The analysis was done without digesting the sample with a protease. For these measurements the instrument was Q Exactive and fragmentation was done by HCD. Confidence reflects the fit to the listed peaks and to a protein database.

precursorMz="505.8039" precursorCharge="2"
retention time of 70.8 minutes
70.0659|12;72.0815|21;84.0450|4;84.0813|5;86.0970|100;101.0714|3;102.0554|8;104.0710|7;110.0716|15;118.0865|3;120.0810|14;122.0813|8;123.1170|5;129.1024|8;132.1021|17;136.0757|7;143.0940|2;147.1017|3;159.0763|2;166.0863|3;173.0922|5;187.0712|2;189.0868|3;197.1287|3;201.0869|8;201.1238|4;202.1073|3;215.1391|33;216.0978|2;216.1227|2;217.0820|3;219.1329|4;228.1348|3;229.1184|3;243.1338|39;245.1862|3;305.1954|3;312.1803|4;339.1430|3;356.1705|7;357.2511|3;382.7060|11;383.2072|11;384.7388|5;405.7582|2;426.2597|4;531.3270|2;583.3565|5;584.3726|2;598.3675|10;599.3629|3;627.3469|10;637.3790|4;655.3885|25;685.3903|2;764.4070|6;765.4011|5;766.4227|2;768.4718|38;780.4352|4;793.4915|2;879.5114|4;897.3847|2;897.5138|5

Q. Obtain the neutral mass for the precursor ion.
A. 1009.593 Da [(m/z − 1.00728) × 2].

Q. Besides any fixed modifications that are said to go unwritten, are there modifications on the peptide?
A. No reportable modification.

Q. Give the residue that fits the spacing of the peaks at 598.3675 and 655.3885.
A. A difference of 57.0210 is observed; it matches glycine (G), residue mass 57.0215.

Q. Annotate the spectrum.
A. 132.1021 y1+, 598.3675 y5+, 655.3885 y6+, 768.4718 y7+, 384.7388 y7++, 897.5138 y8+, 243.1338 b2+, 780.4352 b7+, 879.5114 b8+, 215.1391 a2+, 70.0659 immonium P, 72.0815 immonium V, 84.0450 immonium E-H2O, 86.0970 immonium L/I, 102.0554 immonium E

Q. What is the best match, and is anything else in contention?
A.
1. LELGPRNVL (prob. 0.99)

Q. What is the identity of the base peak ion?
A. Assignment for m/z 86.0970: immonium L/I, i.e. the immonium ion of leucine or isoleucine.

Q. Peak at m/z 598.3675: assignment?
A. For m/z 598.3675, the assignment is y5+: the last 5 residues (PRNVL), charge 1+.